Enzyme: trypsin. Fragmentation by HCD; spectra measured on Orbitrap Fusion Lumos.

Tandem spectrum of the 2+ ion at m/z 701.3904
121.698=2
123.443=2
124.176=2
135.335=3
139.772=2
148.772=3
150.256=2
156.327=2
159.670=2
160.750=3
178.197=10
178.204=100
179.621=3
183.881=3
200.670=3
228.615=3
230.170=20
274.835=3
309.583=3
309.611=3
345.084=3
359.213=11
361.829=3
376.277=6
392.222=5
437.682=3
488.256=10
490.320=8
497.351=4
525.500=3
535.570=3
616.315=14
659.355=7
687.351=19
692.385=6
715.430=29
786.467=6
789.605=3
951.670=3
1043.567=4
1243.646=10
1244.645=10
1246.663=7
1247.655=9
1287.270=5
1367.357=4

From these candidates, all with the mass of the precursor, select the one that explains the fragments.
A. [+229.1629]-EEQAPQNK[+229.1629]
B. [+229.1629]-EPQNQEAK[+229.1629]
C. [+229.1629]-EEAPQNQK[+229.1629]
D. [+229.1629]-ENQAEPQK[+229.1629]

Option A: [+229.1629]-EEQAPQNK[+229.1629]. Matched b and y ions: 9 for A, 3 for B, 4 for C and 3 for D.

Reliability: confident
What each peak is:
| m/z | ion |
|---|---|
| 230.170 | intact tag |
| 359.213 | b1 |
| 376.277 | y1 |
| 488.256 | b2 |
| 490.320 | y2 |
| 616.315 | b3 |
| 659.355 | a4 |
| 687.351 | b4 |
| 692.385 | precursor-H2O++ |
| 715.430 | y4 |
| 786.467 | y5 |
| 1043.567 | y7 |